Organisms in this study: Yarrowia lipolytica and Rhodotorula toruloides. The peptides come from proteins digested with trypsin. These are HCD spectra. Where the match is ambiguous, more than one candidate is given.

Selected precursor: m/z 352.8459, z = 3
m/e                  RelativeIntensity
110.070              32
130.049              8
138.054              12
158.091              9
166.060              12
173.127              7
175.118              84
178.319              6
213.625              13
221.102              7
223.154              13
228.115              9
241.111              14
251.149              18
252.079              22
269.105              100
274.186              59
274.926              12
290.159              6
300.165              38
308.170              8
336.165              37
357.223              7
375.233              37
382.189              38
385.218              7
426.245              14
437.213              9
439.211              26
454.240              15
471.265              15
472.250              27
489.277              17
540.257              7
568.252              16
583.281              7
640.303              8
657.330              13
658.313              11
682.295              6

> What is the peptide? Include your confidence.
  MHLGENTVR (very high)

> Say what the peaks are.
269.11 b2; 175.12 y1; 274.19 y2; 382.19 b3; 375.23 y3; 110.07 imm H; 472.25 y4-NH3; 439.21 b4; 251.15 int(HL); 489.28 y4; 568.25 b5; 454.24 y8-H2O(2+); 471.27 y4-H2O; 241.11 a2; 657.33 y6-H2O; 223.15 int(HL-CO); 658.31 y6-NH3; 437.21 int(HLGE); 158.09 y1-NH3; 308.17 int(HLG); 357.22 y3-H2O; 540.26 a5; 682.30 b6

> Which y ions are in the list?
y1, y2, y3 and y4.

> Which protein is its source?
ATP synthase subunit beta (RHTO0S_15e02234g, A0A061BL56, Rhodotorula toruloides), residues 109 to 117 (not unique: other genes encoding it, 2).